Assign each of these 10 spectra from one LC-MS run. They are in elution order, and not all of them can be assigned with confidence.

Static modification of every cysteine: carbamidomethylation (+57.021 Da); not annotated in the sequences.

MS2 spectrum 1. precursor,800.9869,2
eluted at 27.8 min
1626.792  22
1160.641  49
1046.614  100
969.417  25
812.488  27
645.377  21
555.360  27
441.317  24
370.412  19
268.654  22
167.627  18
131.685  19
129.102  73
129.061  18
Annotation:
| m/z | ion |
|---|---|
| 812.488 | y8 |
| 1046.614 | y10 +PH |
| 1160.641 | y11 +N |
| 441.317 | b4 |
| 555.360 | b5 +N |
Likeliest peptide: ALKKNPHIIVGTPGR
Assignment confidence: low

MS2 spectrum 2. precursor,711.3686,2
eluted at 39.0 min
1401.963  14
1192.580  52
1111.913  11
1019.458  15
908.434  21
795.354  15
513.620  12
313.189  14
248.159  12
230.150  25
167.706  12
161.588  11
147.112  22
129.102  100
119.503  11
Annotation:
| m/z | ion |
|---|---|
| 147.112 | y1 +K |
| 248.159 | y2 +T |
| 795.354 | y7 |
| 908.434 | y8 +L |
| 1192.580 | y11 +GVQ |
| 230.150 | b2 +TK |
| 129.102 | y1-H2O |
| 1019.458 | y9-NH3 |
Likeliest peptide: TKGVQLTEEGMTK
Assignment confidence: high
Formula: C59H104N16O22S
Species: Bacillus atrophaeus

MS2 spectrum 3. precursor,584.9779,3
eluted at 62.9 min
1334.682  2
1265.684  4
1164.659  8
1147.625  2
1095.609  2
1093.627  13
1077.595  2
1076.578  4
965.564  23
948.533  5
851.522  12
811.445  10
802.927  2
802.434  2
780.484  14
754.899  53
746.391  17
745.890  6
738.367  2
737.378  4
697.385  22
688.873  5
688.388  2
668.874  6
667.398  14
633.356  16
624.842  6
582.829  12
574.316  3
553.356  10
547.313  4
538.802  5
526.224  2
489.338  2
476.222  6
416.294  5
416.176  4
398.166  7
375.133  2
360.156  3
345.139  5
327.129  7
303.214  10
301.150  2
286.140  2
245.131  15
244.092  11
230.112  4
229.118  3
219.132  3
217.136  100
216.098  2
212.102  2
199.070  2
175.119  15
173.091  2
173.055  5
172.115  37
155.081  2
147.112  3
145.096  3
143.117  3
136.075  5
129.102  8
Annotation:
| m/z | ion |
|---|---|
| 175.119 | y1 +R |
| 303.214 | y2 +K |
| 416.294 | y3 +I |
| 553.356 | y4 +H |
| 667.398 | y5 +N |
| 780.484 | y6 +L |
| 851.522 | y7 +A |
| 965.564 | y8 +N |
| 1093.627 | y9 +Q |
| 547.313 | y9 2+ |
| 1164.659 | y10 +A |
| 582.829 | y10 2+ |
| 633.356 | y11 2+ +T |
| 668.874 | y12 2+ +A |
| 697.385 | y13 2+ +G |
| 754.899 | y14 2+ +D |
| 811.445 | y15 2+ +I |
| 245.131 | b2 +MI |
| 360.156 | b3 +D |
| 948.533 | y8-NH3 |
| 538.802 | y9-NH3 2+ |
| 1147.625 | y10-NH3 |
| 574.316 | y10-NH3 2+ |
| 624.842 | y11-NH3 2+ |
| 688.388 | y13-H2O 2+ |
| 688.873 | y13-NH3 2+ |
| 745.890 | y14-H2O 2+ |
| 746.391 | y14-NH3 2+ |
| 802.434 | y15-H2O 2+ |
| 802.927 | y15-NH3 2+ |
| 217.136 | a2 |
| 145.096 | int(AT-CO) |
| 155.081 | int(AT-H2O) |
| 173.055 | int(DG) |
| 173.091 | int(AT) |
| 212.102 | int(GAT-H2O) |
| 229.118 | int(ID) |
| 230.112 | int(GAT) |
| 244.092 | int(DGA) |
| 286.140 | int(IDG) |
| 301.150 | int(TAQ) |
| 345.139 | int(DGAT) |
Likeliest peptide: MIDGATAQNALNHIKR
Assignment confidence: very high
Formula: C73H125N25O23S
Species: Bacillus atrophaeus

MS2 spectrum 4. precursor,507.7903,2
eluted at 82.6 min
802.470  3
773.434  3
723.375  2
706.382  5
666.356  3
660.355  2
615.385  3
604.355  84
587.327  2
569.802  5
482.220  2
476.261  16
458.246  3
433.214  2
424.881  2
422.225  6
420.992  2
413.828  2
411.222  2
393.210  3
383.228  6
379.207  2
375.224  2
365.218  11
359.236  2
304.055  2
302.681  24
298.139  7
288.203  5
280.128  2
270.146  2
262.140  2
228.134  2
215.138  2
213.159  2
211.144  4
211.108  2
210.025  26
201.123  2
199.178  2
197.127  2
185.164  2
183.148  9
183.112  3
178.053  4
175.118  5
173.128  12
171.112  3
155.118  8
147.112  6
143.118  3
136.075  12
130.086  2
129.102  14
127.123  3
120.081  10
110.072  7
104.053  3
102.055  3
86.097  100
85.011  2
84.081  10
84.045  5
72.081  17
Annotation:
| m/z | ion |
|---|---|
| 147.112 | y1 +K |
| 604.355 | y5 |
| 302.681 | y5 2+ |
| 211.108 | b2 +[Gln->pyro-Glu]-QV |
| 298.139 | b3 +S |
| 411.222 | b4 +I |
| 129.102 | y1-H2O |
| 130.086 | y1-NH3 |
| 587.327 | y5-NH3 |
| 280.128 | b3-H2O |
| 393.210 | b4-H2O |
| 84.045 | a1 |
| 183.112 | a2 |
| 270.146 | a3 |
| 383.228 | a4 |
| 173.128 | int(SI-CO) |
| 183.148 | int(IP-CO) |
| 201.123 | int(SI) |
| 211.144 | int(IP) |
| 458.246 | int(PGFR) |
| 72.081 | Imm-V |
| 84.081 | Imm-K-NH3 |
| 86.097 | Imm-L/I |
| 120.081 | Imm-F |
Likeliest peptide: [Gln->pyro-Glu]-QVSIPGFRK
Assignment confidence: high
Formula: C47H75N13O12
Species: Bacillus atrophaeus

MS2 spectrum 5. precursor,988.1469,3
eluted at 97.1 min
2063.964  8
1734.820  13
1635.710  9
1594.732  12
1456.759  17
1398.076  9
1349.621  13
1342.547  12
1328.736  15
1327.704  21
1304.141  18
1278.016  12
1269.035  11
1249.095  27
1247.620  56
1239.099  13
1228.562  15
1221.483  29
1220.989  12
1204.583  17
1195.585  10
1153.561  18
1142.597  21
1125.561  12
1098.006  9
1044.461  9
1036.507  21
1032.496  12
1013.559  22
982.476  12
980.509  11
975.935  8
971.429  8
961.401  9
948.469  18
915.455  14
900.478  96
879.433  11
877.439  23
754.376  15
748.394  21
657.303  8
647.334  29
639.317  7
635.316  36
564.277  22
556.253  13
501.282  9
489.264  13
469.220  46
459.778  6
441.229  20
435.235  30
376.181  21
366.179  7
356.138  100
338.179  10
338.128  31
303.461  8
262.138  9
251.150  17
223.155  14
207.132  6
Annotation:
| m/z | ion |
|---|---|
| 262.138 | y2 +DK |
| 376.181 | y3 +N |
| 489.264 | y4 +L |
| 647.334 | y6 +SA |
| 900.478 | y9 +PGV |
| 1013.559 | y10 +L |
| 1142.597 | y11 +E |
| 1327.704 | y13 +GK |
| 1456.759 | y14 +E |
| 1153.561 | y23 2+ |
| 1247.620 | y25 2+ +ST |
| 1304.141 | y26 2+ +I |
| 915.455 | y27 3+ +H |
| 356.138 | b3 +MSH |
| 469.220 | b4 +I |
| 556.253 | b5 +S |
| 657.303 | b6 +T |
| 1228.562 | b13 |
| 1635.710 | b16 +FME |
| 1125.561 | y11-NH3 |
| 1195.585 | y24-NH3 2+ |
| 1239.099 | y25-NH3 2+ |
| 338.128 | b3-H2O |
| 441.229 | a4 |
| 982.476 | precursor-NH3 3+ |
| 223.155 | int(HI-CO) |
| 251.150 | int(HI) |
| 338.179 | int(SHI) |
Likeliest peptide: MSHISTGGGASLEFMEGKELPGVSALNDK
Assignment confidence: very high
Formula: C126H204N34O44S2
Species: Bacillus atrophaeus

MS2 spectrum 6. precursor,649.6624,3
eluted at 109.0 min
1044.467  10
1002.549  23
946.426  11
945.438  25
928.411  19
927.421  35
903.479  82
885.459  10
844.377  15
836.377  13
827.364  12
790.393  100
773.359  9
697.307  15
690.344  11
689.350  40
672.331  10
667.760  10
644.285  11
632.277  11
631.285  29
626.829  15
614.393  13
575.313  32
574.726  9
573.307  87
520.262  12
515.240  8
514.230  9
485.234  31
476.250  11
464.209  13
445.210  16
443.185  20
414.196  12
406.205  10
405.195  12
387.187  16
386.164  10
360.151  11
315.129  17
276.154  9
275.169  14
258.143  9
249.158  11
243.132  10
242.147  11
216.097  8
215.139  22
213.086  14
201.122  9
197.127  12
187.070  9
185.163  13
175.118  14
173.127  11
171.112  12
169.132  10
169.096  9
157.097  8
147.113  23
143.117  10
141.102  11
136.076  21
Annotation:
| m/z | ion |
|---|---|
| 147.113 | y1 +K |
| 276.154 | y2 +E |
| 405.195 | y3 +E |
| 575.313 | y5 +GL |
| 689.350 | y6 +N |
| 790.393 | y7 +T |
| 903.479 | y8 +L |
| 1002.549 | y9 +V |
| 157.097 | b2 +VG |
| 414.196 | b4 +EQ |
| 485.234 | b5 +A |
| 697.307 | b7 +PD |
| 844.377 | b8 +F |
| 945.438 | b9 +T |
| 387.187 | y3-H2O |
| 672.331 | y6-NH3 |
| 773.359 | y7-NH3 |
| 885.459 | y8-H2O |
| 827.364 | b8-NH3 |
| 927.421 | b9-H2O |
| 928.411 | b9-NH3 |
| 258.143 | a3 |
| 141.102 | int(AP-CO) |
| 143.117 | int(GL-CO) |
| 169.096 | int(AP) |
| 171.112 | int(GL) |
| 173.127 | int(TV-CO) |
| 187.070 | int(GE) |
| 197.127 | int(LT-H2O) |
| 201.122 | int(TV) |
| 213.086 | int(PD) |
| 215.139 | int(LT) |
| 216.097 | int(TN) |
| 243.132 | int(LE) |
| 315.129 | int(GEQ) |
| 386.164 | int(GEQA) |
Likeliest peptide: VGEQAPDFTVLTNGLEEK
Assignment confidence: very high
Formula: C85H135N21O31
Species: Bacillus atrophaeus

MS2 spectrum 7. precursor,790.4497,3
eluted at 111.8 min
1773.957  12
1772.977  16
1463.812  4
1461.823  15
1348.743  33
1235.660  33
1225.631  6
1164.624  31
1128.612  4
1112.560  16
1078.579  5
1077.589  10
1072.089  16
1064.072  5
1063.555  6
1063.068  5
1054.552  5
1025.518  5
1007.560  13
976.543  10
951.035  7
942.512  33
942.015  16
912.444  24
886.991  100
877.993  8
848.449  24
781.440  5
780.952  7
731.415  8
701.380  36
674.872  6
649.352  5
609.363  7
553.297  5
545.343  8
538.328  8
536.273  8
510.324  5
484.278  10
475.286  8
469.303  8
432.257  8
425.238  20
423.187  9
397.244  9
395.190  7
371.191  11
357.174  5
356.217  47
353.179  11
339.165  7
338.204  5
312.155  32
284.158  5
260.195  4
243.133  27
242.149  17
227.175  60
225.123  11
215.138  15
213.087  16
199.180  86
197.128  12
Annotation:
| m/z | ion |
|---|---|
| 260.195 | y2 +IK |
| 475.286 | y4 +NT |
| 701.380 | y6 +PE |
| 848.449 | y7 +F |
| 976.543 | y8 +K |
| 1077.589 | y9 +T |
| 1164.624 | y10 +S |
| 1235.660 | y11 +A |
| 1348.743 | y12 +L |
| 674.872 | y12 2+ |
| 1461.823 | y13 +I |
| 731.415 | y13 2+ |
| 780.952 | y14 2+ +V |
| 1772.977 | y16 +PD |
| 886.991 | y16 2+ |
| 1007.560 | y18 2+ +LQ |
| 1072.089 | y19 2+ +E |
| 227.175 | b2 +IL |
| 356.217 | b3 +E |
| 469.303 | b4 +L |
| 877.993 | y16-H2O 2+ |
| 942.015 | y17-H2O 2+ |
| 942.512 | y17-NH3 2+ |
| 1063.068 | y19-H2O 2+ |
| 338.204 | b3-H2O |
| 199.180 | a2 |
| 197.128 | int(TI-H2O) |
| 213.087 | int(PD) |
| 215.138 | int(TI) |
| 225.123 | int(LE-H2O) |
| 242.149 | int(LQ) |
| 243.133 | int(LE) |
| 312.155 | int(PDV) |
| 353.179 | int(ELQ-H2O) |
| 371.191 | int(ELQ) |
| 425.238 | int(PDVI) |
| 484.278 | int(LELQ) |
| 609.363 | int(PDVILA) |
Likeliest peptide: ILELQPDVILASTKFPENTIK
Assignment confidence: very high
Formula: C109H181N25O33
Species: Bacillus atrophaeus

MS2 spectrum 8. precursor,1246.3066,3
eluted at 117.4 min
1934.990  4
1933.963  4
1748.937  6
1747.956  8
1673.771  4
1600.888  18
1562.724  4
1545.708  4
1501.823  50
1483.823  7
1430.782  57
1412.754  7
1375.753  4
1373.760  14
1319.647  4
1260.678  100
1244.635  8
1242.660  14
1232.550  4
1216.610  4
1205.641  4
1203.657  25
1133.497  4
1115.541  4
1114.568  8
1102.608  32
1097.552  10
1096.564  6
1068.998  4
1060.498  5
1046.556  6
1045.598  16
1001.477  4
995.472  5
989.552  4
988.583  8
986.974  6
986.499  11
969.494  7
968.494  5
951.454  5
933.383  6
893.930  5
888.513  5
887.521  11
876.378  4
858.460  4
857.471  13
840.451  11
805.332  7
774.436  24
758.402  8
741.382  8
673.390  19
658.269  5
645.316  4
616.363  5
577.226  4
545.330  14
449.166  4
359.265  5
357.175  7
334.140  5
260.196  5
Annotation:
| m/z | ion |
|---|---|
| 260.196 | y2 +LK |
| 359.265 | y3 +V |
| 545.330 | y5 +GE |
| 616.363 | y6 +A |
| 673.390 | y7 +G |
| 774.436 | y8 +T |
| 887.521 | y9 +I |
| 1045.598 | y11 +GT |
| 1102.608 | y12 +G |
| 1203.657 | y13 +T |
| 1260.678 | y14 +G |
| 1373.760 | y15 +I |
| 1430.782 | y16 +G |
| 1501.823 | y17 +A |
| 1600.888 | y18 +V |
| 1747.956 | y19 +F |
| 645.316 | b6 |
| 758.402 | b7 +I |
| 857.471 | b8 +V |
| 1114.568 | b10 +EQ |
| 1562.724 | b14 |
| 995.472 | b18 2+ |
| 1068.998 | b19 2+ +F |
| 1242.660 | y14-H2O |
| 1412.754 | y16-H2O |
| 1483.823 | y17-H2O |
| 741.382 | b7-NH3 |
| 840.451 | b8-NH3 |
| 968.494 | b9-H2O |
| 969.494 | b9-NH3 |
| 1096.564 | b10-H2O |
| 1097.552 | b10-NH3 |
| 1545.708 | b14-NH3 |
| 1673.771 | b15-NH3 |
| 893.930 | b16-NH3 2+ |
| 951.454 | b17-NH3 2+ |
| 1060.498 | b19-NH3 2+ |
| 334.140 | int(FGE) |
| 357.175 | int(VEQ) |
| 449.166 | int(FGED) |
Likeliest peptide: QTTGKEIVEQFGEDQLDAFVAGIGTGGTITGAGEVLK
Assignment confidence: very high
Formula: C163H262N42O58
Species: Bacillus atrophaeus

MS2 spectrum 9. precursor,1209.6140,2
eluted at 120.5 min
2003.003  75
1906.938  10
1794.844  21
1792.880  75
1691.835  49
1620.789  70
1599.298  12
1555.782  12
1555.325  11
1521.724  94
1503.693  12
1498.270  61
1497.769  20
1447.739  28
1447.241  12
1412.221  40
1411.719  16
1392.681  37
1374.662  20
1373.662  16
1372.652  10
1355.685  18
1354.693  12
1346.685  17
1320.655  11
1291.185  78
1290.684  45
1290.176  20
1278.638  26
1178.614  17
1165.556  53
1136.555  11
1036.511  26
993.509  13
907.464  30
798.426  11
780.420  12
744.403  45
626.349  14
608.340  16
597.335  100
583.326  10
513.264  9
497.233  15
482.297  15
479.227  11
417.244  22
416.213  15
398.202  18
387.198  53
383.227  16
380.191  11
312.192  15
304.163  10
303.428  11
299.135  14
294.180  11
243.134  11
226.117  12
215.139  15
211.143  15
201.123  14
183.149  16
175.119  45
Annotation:
| m/z | ion |
|---|---|
| 175.119 | y1 +R |
| 387.198 | y3 +PD |
| 597.335 | y5 +PL |
| 744.403 | y6 +F |
| 907.464 | y7 +Y |
| 1036.511 | y8 +E |
| 1165.556 | y9 +E |
| 1278.638 | y10 +I |
| 1392.681 | y11 +N |
| 1521.724 | y12 +E |
| 1620.789 | y13 +V |
| 1691.835 | y14 +A |
| 1792.880 | y15 +T |
| 2003.003 | y17 +PI |
| 201.123 | b2 +VT |
| 416.213 | b5 +AGS |
| 513.264 | b6 +P |
| 626.349 | b7 +I |
| 798.426 | b9 +TA |
| 1374.662 | y11-H2O |
| 1503.693 | y12-H2O |
| 398.202 | b5-H2O |
| 608.340 | b7-H2O |
| 780.420 | b9-H2O |
| 183.149 | int(PI-CO) |
| 211.143 | int(PI) |
| 215.139 | int(IT) |
| 243.134 | int(IE) |
| 294.180 | int(PIT-H2O) |
| 312.192 | int(PIT) |
| 383.227 | int(PITA) |
| 482.297 | int(PITAV) |
Likeliest peptide: VTAGSPITAVENIEEYFPLPDR
Assignment confidence: very high
Formula: C109H168N26O36
Species: Bacillus atrophaeus

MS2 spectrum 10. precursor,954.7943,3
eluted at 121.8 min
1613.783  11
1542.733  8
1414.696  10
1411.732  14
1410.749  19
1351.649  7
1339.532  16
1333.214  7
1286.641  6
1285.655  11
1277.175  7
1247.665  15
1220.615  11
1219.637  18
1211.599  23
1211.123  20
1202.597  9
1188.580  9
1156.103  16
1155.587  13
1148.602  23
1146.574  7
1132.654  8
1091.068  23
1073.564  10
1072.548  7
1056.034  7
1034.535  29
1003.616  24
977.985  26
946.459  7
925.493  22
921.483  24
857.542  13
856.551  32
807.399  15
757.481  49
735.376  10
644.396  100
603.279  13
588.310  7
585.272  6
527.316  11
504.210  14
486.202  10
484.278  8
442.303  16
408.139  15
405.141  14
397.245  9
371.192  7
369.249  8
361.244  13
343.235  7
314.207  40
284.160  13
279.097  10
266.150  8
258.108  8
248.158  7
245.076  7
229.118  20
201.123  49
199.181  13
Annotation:
| m/z | ion |
|---|---|
| 248.158 | y2 +TK |
| 361.244 | y3 +I |
| 644.396 | y6 +PSV |
| 757.481 | y7 +I |
| 856.551 | y8 +V |
| 1003.616 | y9 +F |
| 1132.654 | y10 +E |
| 1410.749 | y12 +YD |
| 405.141 | b4 |
| 504.210 | b5 +V |
| 603.279 | b6 +V |
| 1339.532 | b13 |
| 343.235 | y3-H2O |
| 442.303 | y4-H2O |
| 1220.615 | y22-H2O 2+ |
| 486.202 | b5-H2O |
| 585.272 | b6-H2O |
| 266.150 | int(PSV-H2O) |
| 284.160 | int(PSV) |
| 314.207 | int(VIT) |
| 397.245 | int(VIPS) |
| 408.139 | int(YDE) |
Likeliest peptide: SAMDVVEDSYANGIYDEFVIPSVITK
Assignment confidence: very high
Formula: C128H196N28O44S
Species: Bacillus atrophaeus

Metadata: Organism: Bacillus atrophaeus ATCC 9372. Experimental condition: strain: ATCC 9372; material: spores; extract: SDS-PAGE single band, trypsin digest. The proteins had been digested by trypsin. Mass spectrometer used: Q Exactive HF.